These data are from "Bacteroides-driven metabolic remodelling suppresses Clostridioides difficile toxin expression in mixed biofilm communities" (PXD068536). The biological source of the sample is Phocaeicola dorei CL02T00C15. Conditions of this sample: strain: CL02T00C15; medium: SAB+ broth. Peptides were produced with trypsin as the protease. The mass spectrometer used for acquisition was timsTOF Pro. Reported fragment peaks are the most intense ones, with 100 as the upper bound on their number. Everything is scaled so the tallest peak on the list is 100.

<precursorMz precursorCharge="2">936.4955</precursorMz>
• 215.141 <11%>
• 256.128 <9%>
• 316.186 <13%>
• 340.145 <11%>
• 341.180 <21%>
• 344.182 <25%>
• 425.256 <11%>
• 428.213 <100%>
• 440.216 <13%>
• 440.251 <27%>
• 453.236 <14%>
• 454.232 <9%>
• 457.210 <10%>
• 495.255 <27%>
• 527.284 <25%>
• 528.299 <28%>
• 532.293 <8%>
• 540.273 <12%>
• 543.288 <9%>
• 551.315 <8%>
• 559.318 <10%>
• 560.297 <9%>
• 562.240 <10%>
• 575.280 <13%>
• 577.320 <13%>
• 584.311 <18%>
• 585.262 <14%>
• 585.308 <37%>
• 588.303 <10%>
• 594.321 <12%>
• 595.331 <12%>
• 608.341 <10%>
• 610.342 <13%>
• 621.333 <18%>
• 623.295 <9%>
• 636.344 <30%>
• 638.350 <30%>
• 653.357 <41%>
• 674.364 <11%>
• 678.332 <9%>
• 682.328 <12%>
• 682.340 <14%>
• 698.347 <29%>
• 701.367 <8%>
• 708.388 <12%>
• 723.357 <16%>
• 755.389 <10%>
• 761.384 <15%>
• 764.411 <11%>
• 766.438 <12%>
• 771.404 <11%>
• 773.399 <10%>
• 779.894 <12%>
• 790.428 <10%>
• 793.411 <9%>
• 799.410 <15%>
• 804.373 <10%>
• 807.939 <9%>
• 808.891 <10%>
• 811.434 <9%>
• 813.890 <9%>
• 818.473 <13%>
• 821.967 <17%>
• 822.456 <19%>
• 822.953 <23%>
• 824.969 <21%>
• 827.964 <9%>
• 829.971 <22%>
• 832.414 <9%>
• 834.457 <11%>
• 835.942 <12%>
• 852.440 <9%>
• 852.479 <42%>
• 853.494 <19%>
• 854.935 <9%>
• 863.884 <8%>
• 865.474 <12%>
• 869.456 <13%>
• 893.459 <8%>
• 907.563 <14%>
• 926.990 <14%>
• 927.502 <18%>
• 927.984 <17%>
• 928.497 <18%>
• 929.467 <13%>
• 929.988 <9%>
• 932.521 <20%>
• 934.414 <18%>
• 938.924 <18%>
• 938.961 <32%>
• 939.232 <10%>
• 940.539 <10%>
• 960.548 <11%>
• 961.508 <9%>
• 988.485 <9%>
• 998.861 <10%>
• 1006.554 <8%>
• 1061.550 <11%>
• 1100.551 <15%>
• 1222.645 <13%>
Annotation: 457.210 -> b6, 495.255 -> y4, 585.262 -> b7, 608.341 -> y5, 698.347 -> b8, 708.388 -> y12(2+), 793.411 -> b9-18, 811.434 -> b9, 818.473 -> y7, 927.502 -> p-18(2+), 927.984 -> p-17(2+), 932.521 -> y8, 1061.550 -> y9
Possible peptides:
* AGAEGAQIIENPILSNFK - good, 90%
Modified residues: none
Calculated monoisotopic mass: 1870.9789 Da
Mass error: -1.3 ppm
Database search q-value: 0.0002
Species: Phocaeicola dorei
Residues whose order the peaks leave open: A1-A6, P12-I13, S15-K18